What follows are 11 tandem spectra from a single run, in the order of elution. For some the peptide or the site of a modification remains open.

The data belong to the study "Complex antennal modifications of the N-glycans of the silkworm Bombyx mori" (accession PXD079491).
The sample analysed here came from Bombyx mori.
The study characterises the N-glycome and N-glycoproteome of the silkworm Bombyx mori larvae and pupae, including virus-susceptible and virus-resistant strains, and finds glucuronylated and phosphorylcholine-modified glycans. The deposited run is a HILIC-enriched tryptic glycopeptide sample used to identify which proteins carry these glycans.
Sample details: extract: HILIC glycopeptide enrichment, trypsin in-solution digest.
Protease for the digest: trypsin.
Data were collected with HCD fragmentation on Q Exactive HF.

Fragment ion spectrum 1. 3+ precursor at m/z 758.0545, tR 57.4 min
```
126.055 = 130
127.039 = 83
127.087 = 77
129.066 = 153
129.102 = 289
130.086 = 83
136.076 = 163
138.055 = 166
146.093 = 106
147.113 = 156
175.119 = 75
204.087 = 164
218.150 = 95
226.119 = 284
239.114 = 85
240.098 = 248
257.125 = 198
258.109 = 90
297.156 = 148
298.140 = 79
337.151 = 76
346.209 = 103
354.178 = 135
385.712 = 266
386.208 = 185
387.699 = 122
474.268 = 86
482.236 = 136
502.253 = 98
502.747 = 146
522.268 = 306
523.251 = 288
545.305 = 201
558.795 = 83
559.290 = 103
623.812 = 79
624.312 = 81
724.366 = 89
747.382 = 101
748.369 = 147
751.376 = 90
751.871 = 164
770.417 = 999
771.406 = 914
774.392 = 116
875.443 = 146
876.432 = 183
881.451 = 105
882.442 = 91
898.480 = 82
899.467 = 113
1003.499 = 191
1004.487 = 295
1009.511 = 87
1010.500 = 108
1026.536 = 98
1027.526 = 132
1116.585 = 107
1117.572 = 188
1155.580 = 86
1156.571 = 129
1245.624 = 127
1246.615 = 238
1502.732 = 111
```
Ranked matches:
- APQPQPQQQLEQQPQAQQAK via the M+1 peak - about even
- APQPQPQQQLEQQ[Deamidated]PQAQQAK - less likely
- APQPQPQQQLEQQPQ[Deamidated]AQQAK - less likely
- APQPQPQQQLEQ[Deamidated]QPQAQQAK - less likely
Peak labels under the best match:
- y1 +K, 147.113
- y2 +A, 218.150
- y3 +Q, 346.209
- y4 +Q, 474.268
- y5 +A, 545.305
- y7 +PQ, 770.417
- y7++, 385.712
- y8 +Q, 898.480
- y9 +Q, 1026.536
- y10 +E, 1155.580
- b3 +APQ, 297.156
- b5 +PQ, 522.268
- b7 +PQ, 747.382
- b8 +Q, 875.443
- b9 +Q, 1003.499
- b10 +L, 1116.585
- b11 +E, 1245.624
- y1-H2O, 129.102
- y1-NH3, 130.086
- y8-NH3, 881.451
- y9-NH3, 1009.511
- QPQ internal, 354.178
- QPQQ internal, 482.236
- PQAQQA internal, 624.312
- PQQQLE internal, 724.366

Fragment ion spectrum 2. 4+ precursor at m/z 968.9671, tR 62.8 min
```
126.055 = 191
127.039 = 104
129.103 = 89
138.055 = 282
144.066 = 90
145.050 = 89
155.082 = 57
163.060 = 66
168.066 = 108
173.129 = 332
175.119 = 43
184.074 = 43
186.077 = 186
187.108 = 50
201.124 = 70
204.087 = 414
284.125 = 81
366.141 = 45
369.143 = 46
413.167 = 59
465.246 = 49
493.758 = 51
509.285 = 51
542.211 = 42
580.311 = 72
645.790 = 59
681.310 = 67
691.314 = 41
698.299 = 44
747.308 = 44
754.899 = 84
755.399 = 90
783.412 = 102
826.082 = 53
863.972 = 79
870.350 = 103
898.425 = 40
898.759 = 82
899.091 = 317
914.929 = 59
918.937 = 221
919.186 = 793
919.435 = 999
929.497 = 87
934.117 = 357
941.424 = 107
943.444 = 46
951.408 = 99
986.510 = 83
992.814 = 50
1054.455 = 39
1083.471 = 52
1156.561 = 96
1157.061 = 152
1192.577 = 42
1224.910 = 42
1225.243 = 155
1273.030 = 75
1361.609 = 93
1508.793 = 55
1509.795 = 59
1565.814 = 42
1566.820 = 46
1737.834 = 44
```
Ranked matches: none found

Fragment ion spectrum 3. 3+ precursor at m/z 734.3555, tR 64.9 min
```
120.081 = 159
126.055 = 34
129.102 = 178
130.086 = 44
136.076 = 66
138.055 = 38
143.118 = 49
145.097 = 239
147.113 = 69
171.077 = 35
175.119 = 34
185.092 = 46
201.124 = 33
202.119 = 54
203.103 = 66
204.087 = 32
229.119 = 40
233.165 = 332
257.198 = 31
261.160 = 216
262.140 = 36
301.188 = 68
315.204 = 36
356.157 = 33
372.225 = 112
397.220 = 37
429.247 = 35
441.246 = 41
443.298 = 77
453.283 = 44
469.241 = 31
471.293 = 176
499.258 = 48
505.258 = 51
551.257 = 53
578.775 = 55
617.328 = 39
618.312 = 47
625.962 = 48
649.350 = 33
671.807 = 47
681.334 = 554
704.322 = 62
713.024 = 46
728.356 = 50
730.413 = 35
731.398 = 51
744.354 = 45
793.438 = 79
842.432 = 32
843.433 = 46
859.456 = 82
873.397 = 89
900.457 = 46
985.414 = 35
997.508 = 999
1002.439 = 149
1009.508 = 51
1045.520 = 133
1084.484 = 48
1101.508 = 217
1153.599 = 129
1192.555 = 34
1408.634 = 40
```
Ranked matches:
- KKHNDAVSEM[Oxidation]GEQLDQLN[Deamidated]K - highly likely
- KKHNDAVSEM[Oxidation]GEQLDQ[Deamidated]LNK - less likely
Modifications: oxidation on M10 and deamidation on N18
Theoretical neutral mass: 2200.0430 Da
Order not fixed by the main ion series: H3-V7, S8-E9, G11-E12, D15-L17
Peak labels under the best match:
- y1 +K, 147.113
- y2 +N[Deamidated], 262.140
- y5 +DQL, 618.312
- y6 +L, 731.398
- y7 +Q, 859.456
- y9 +GE, 1045.520
- y10 +M[Oxidation], 1192.555
- y12 +SE, 1408.634
- b2 +KK, 257.198
- b2++, 129.102
- b7, 793.438
- b7++, 397.220
- b9 +SE, 1009.508
- b9++, 505.258
- b10++ +M[Oxidation], 578.775
- b12++ +GE, 671.807
- y1-NH3, 130.086
- y7-NH3, 842.432
- parent-CH4SO+++, 713.024
- parent-H2O+++, 728.356

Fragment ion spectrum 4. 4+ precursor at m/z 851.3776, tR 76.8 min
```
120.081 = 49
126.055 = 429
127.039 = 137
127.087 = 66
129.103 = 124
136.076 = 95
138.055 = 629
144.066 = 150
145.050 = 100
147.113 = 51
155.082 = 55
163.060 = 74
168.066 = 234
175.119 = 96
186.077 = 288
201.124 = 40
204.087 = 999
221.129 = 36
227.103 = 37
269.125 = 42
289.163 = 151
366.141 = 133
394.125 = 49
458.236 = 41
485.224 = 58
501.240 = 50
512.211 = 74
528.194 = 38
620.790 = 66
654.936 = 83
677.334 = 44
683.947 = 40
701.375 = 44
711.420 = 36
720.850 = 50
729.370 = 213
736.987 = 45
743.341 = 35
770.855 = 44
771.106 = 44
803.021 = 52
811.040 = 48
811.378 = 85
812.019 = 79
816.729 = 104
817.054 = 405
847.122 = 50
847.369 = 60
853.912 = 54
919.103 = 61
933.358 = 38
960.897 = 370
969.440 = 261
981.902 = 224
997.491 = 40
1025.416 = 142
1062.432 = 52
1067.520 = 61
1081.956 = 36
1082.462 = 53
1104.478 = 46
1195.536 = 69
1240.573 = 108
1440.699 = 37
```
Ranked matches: not identified

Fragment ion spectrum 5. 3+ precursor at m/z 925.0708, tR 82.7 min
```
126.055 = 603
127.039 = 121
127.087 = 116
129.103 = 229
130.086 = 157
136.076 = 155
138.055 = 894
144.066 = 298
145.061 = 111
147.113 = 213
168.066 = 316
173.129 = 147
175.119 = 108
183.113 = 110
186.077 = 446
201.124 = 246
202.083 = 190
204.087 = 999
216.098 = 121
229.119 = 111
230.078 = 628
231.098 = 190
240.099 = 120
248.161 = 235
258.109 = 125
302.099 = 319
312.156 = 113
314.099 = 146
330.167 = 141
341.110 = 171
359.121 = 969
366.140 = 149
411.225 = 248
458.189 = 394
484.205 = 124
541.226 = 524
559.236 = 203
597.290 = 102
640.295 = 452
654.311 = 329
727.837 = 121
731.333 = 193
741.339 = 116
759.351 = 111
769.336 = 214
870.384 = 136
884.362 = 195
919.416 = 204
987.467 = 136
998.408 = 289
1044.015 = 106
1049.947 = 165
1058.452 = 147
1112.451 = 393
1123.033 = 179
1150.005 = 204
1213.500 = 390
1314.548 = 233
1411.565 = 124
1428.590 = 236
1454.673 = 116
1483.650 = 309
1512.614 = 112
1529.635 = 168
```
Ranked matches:
- [Carbamidomethyl]-DGEVTVTEVEQTNTTNNDDGGEYTK - more likely than not
Peak labels:
- y1 +K, 147.113
- y2 +T, 248.161
- y3 +Y, 411.225
- y5 +GE, 597.290
- y6 +G, 654.311
- y7 +D, 769.336
- y8 +D, 884.362
- y9 +N, 998.408
- y10 +N, 1112.451
- y11 +T, 1213.500
- y12 +T, 1314.548
- y13 +N, 1428.590
- y14 +T, 1529.635
- y19++, 1058.452
- b2 +[Carbamidomethyl]-DG, 230.078
- b3 +E, 359.121
- b4 +V, 458.189
- b5 +T, 559.236
- b7 +VT, 759.351
- b9 +EV, 987.467
- y1-H2O, 129.103
- y1-NH3, 130.086
- y13-NH3, 1411.565
- y14-NH3, 1512.614
- y19-NH3++, 1049.947
- y21-NH3++, 1150.005
- b3-H2O, 341.110
- b5-H2O, 541.226
- b6-H2O, 640.295
- b7-H2O, 741.339
- b8-H2O, 870.384
- a1, 145.061
- a2, 202.083
- VT-CO internal, 173.129
- VT-H2O internal, 183.113
- VT internal, 201.124
- TN internal, 216.098
- EV internal, 229.119
- TE internal, 231.098
- EQ-H2O internal, 240.099
- EQ internal, 258.109
- EVT-H2O internal, 312.156
- EVT internal, 330.167
- imm. Y, 136.076

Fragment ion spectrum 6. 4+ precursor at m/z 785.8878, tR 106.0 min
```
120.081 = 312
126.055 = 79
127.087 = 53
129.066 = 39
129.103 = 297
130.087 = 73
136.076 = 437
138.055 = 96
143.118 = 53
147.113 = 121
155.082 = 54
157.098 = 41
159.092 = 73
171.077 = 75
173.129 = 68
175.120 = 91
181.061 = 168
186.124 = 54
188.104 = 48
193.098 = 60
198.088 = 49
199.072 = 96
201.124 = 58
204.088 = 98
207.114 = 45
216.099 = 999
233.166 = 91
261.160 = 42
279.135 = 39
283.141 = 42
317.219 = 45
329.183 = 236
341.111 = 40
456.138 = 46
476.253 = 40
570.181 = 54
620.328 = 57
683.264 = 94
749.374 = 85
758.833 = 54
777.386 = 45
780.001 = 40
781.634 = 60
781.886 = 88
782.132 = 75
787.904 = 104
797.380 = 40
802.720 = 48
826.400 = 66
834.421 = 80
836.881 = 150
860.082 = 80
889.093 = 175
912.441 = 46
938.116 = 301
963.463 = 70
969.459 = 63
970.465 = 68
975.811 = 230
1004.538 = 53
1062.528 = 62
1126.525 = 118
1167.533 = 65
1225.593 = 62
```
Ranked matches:
- SQIFSTASDNQH[Carbamidomethyl]TVTIQVYEGERPM[Oxidation]TK - less likely
- SQIFSTASDNQH[Carbamidomethyl]TVTIQVYEGERP[Oxidation]MTK - less likely
Peak labels under the best match:
- y1 +K, 147.113
- y7, 834.421
- y8 +E, 963.463
- y9 +Y, 1126.525
- y10 +V, 1225.593
- y20+++, 802.720
- y21+++ +A, 826.400
- y22+++ +T, 860.082
- y23+++ +S, 889.093
- y24+++ +F, 938.116
- y25+++ +I, 975.811
- b2 +SQ, 216.099
- b3 +I, 329.183
- b4 +F, 476.253
- y1-H2O, 129.103
- y1-NH3, 130.087
- y9-CH4SO, 1062.528
- b2-H2O, 198.088
- b2-NH3, 199.072
- a2, 188.104
- parent-NH3++++, 781.634
- TV-CO internal, 173.129
- TV internal, 201.124
- IF-CO internal, 233.166
- IF internal, 261.160
- imm. F, 120.081
- imm. Y, 136.076
- parent-NH3++++ iso1, 781.886
- parent-NH3++++ iso2, 782.132

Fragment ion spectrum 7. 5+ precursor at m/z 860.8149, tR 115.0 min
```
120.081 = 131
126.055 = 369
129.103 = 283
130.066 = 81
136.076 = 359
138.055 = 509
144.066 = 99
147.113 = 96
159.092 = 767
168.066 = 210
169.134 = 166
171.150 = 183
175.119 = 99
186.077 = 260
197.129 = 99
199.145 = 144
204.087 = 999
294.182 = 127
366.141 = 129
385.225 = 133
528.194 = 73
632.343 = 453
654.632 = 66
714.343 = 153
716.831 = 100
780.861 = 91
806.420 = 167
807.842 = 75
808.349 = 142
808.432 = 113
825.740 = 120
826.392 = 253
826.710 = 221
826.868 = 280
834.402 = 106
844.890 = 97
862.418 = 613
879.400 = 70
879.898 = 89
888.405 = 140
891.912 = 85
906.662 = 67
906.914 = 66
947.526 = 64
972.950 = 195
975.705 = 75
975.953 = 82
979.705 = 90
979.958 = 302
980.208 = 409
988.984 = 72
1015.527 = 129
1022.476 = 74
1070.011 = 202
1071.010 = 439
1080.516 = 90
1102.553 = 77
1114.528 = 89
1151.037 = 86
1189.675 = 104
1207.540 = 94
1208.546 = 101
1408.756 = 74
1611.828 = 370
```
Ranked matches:
- VVWPPVPETN[Deamidated]GYHNPQQQSPVYDNNAQHSPSAQPPYQK - about even
- VVWPPVPETNGYHN[Deamidated]PQQQSPVYDNNAQHSPSAQPPYQK - less likely
- VVWPPVPETNGYHNPQQQSPVYDNNAQHSPSAQPPYQK via the M+1 peak - less likely
Peak labels under the best match:
- y1 +K, 147.113
- y5, 632.343
- y9, 1015.527
- y10 +S, 1102.553
- y18++, 1022.476
- y19++ +P, 1071.010
- y19+++, 714.343
- y20++ +S, 1114.528
- b2 +VV, 199.145
- b3 +W, 385.225
- b19++, 1080.516
- y1-H2O, 129.103
- a2, 171.150
- PPV internal, 294.182
- imm. Y, 136.076
- imm. W, 159.092

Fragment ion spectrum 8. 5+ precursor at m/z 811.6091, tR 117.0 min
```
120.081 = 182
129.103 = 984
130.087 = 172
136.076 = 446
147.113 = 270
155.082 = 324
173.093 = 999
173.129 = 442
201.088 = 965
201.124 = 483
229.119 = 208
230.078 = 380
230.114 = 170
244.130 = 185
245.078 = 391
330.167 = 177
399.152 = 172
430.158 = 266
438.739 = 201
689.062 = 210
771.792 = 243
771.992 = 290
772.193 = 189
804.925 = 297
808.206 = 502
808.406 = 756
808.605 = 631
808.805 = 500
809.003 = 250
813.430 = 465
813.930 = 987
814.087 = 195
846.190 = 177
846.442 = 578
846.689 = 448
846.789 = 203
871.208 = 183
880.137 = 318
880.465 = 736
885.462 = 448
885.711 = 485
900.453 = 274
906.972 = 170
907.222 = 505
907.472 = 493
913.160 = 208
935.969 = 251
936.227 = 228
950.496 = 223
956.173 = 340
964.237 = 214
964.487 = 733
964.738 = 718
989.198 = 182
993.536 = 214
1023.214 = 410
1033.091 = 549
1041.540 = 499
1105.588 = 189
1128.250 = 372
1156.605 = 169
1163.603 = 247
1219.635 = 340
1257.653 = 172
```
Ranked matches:
- AENDSGVDEATVEVTVLDKPGKPEGPLEVSDVH[Carbamidomethyl]AEHVK - less likely
- AENDSGVDEATVEVTVLDKPGKPEGPLEVSDVHAEH[Carbamidomethyl]VK - less likely
Peak labels under the best match:
- y1 +K, 147.113
- y7++, 438.739
- y16++, 900.453
- y19++ +PGK, 1041.540
- y20++ +K, 1105.588
- y22++ +LD, 1219.635
- y22+++, 813.430
- y24+++ +TV, 880.137
- y25+++ +V, 913.160
- y26+++ +E, 956.173
- y27+++ +V, 989.198
- b2 +AE, 201.088
- b4 +ND, 430.158
- y1-H2O, 129.103
- y1-NH3, 130.087
- a2, 173.093
- parent-NH3^5, 808.206
- SGV internal, 244.130
- TVE internal, 330.167
- parent-NH3^5 iso1, 808.406
- parent-NH3^5 iso2, 808.605
- parent-NH3^5 iso3, 808.805
- y24+++ iso1, 880.465

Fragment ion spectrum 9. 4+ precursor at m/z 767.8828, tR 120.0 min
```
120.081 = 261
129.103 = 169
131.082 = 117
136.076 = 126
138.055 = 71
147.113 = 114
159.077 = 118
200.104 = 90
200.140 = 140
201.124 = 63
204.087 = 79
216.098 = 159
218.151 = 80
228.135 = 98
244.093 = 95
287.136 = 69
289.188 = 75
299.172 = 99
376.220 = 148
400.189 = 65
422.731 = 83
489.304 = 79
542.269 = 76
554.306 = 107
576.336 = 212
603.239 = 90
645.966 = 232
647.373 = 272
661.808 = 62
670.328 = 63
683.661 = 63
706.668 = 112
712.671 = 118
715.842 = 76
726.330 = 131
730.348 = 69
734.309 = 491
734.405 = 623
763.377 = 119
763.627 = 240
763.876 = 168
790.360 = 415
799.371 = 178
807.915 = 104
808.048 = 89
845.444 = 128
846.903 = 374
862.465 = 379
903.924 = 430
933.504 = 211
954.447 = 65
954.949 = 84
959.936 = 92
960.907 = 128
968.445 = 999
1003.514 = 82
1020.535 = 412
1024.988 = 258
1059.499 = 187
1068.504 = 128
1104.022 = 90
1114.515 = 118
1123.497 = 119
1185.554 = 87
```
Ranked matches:
- [Carbamidomethyl]-RQAEQELSDAHEQLNELSAQSASLSAAK - about even
- RQAE[Carbamidomethyl]QELSDAHEQLNELSAQSASLSAAK - less likely
Peak labels under the best match:
- y1 +K, 147.113
- y2 +A, 218.151
- y3 +A, 289.188
- y4 +S, 376.220
- y5 +L, 489.304
- y6 +S, 576.336
- y7 +A, 647.373
- y8 +S, 734.405
- y9 +Q, 862.465
- y10 +A, 933.504
- y11 +S, 1020.535
- b4, 542.269
- b5 +Q, 670.328
- b6 +E, 799.371
- b6++, 400.189
- b9 +LSD, 1114.515
- b10 +A, 1185.554
- b11++ +H, 661.808
- b12++ +E, 726.330
- b13++ +Q, 790.360
- b14++ +L, 846.903
- b15++ +N, 903.924
- b16++ +E, 968.445
- b16+++, 645.966
- b17++ +L, 1024.988
- b17+++, 683.661
- b18++ +S, 1068.504
- b18+++, 712.671
- b19++ +A, 1104.022
- b21+++ +QS, 808.048
- y1-H2O, 129.103
- y2-H2O, 200.140
- y2-NH3, 201.124
- y9-NH3, 845.444
- y9-H2O++, 422.731
- y11-NH3, 1003.514
- b16-NH3++, 959.936
- b18-H2O++, 1059.499
- parent-H2O++++, 763.377
- parent-NH3++++, 763.627
- SA-CO internal, 131.082
- SA internal, 159.077
- QA internal, 200.104
- QS internal, 216.098
- LN internal, 228.135
- NE internal, 244.093
- SAQ internal, 287.136
- parent-NH3++++ iso1, 763.876

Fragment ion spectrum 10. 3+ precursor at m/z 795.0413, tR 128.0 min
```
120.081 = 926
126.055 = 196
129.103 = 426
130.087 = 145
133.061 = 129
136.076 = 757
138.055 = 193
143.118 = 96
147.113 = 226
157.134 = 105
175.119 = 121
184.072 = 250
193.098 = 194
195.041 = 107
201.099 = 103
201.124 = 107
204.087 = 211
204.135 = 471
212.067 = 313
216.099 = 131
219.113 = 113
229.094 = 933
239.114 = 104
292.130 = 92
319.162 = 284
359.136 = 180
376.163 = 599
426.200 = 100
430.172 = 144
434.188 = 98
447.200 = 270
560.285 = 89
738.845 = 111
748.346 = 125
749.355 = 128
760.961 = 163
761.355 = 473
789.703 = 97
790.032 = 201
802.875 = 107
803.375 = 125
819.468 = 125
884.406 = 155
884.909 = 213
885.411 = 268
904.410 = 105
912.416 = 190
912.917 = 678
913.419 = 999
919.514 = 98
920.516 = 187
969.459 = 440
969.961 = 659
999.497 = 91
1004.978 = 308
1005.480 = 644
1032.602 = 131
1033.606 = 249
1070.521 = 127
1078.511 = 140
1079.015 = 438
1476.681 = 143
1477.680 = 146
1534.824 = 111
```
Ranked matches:
- NNFALGYQSGDFALHTNVDN[Deamidated]GK - highly likely
Modifications: deamidation on N20
Theoretical neutral mass: 2382.0877 Da
Order not fixed by the main ion series: G6-L14, T16-V18
Peak labels:
- y1 +K, 147.113
- y2 +G, 204.135
- y3 +N[Deamidated], 319.162
- y4 +D, 434.188
- y7 +TNV, 748.346
- y8 +H, 885.411
- y17++, 912.416
- b2 +NN, 229.094
- b3 +F, 376.163
- b4 +A, 447.200
- b5 +L, 560.285
- y1-H2O, 129.103
- y1-NH3, 130.087
- b2-NH3, 212.067
- b3-NH3, 359.136
- b4-NH3, 430.172
- a2, 201.099
- imm. F, 120.081
- imm. Y, 136.076

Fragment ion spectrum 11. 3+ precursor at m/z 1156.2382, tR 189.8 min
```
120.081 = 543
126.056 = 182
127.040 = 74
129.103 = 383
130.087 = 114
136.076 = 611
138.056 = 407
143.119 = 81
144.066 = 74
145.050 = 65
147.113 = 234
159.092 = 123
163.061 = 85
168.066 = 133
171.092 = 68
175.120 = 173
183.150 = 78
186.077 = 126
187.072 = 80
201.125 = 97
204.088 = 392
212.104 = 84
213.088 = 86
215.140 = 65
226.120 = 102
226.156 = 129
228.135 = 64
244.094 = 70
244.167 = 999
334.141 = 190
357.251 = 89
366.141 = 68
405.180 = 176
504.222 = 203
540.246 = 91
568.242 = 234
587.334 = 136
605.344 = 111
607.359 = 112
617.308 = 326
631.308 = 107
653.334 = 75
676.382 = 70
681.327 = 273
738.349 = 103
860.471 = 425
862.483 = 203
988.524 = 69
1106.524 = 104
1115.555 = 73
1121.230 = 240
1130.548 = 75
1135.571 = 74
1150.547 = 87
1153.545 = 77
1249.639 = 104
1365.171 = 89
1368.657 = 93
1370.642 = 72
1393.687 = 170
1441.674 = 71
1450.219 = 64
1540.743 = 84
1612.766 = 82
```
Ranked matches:
- GEFAYIGPDGVTYAVTYVANE[Methyl]GGFQPSAPHIPK - less likely
Peak labels:
- y1 +K, 147.113
- y2 +P, 244.167
- y3 +I, 357.251
- y26++, 1365.171
- y27++ +G, 1393.687
- b2 +GE, 187.072
- b3 +F, 334.141
- b4 +A, 405.180
- b5 +Y, 568.242
- b6 +I, 681.327
- b7 +G, 738.349
- b11, 1106.524
- b13 +TY, 1370.642
- b14 +A, 1441.674
- b15 +V, 1540.743
- y1-H2O, 129.103
- y1-NH3, 130.087
- y2-H2O, 226.156
- a5, 540.246
- a6, 653.334
- VT internal, 201.125
- PD internal, 213.088
- QP internal, 226.120
- imm. F, 120.081
- imm. Y, 136.076